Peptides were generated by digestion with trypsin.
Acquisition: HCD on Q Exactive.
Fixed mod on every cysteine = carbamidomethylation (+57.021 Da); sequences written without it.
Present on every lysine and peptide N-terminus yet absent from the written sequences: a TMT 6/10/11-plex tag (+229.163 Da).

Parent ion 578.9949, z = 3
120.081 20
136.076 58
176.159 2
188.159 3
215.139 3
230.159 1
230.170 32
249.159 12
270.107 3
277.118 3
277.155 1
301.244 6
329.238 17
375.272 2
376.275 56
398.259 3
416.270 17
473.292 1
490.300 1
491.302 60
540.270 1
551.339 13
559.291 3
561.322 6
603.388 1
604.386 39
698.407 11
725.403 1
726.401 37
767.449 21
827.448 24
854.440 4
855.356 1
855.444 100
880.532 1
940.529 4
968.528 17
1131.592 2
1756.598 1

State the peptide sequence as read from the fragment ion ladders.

From precursor m/z 578.9949 and charge 3+, the neutral mass comes to 1733.963 Da.

y series, C-terminal residue first, counted from water plus a proton (19.018):
y1 376.275: +357.257 = K(+229.16)
y2 491.302: +115.027 = D
y3 604.386: +113.084 = L/I
y4 767.449: +163.063 = Y
y5 880.532: +113.083 = L/I
The gap from the last y ion to the whole peptide (MH+) is 854.44, which corresponds to an unread stretch

The b ions, taken from the N-terminus, build up from a proton (1.007):
b1 329.238: +328.231 = V with the terminal +229.16
b2 416.270: +87.032 = S
b4 726.401: +310.131 = a gap, perhaps F + Y
b5 855.444: +129.043 = E
b6 968.528: +113.084 = L/I
b7 1131.592: +163.064 = Y
From the last b ion to the whole peptide (MH+, less water): 585.37 = an unread stretch

These steps get as far as VS[gap 310.131]ELYLDK, leaving the gaps open. L is written for L/I.

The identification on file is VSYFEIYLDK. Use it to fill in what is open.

310.131 Da is YF, whose residues add up to 310.132.
Calculated mass 1733.965 Da; observed 1733.963 Da.

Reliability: 99%
Annotation: imm(F) 120.08; imm(Y) 136.08; cleaved tag 230.17; int(IY-CO) 249.16; int(FE) 277.12; int(IY) 277.16; a1 301.24; b1 329.24; y1 376.28; b2-H2O 398.26; b2 416.27; y2-H2O 473.29; y2 491.30; a3 551.34; b3-H2O 561.32; y3 604.39; a4 698.41; b4 726.40; y4 767.45; a5 827.45; b5 855.44; y5 880.53; a6 940.53; b6 968.53; b7 1131.59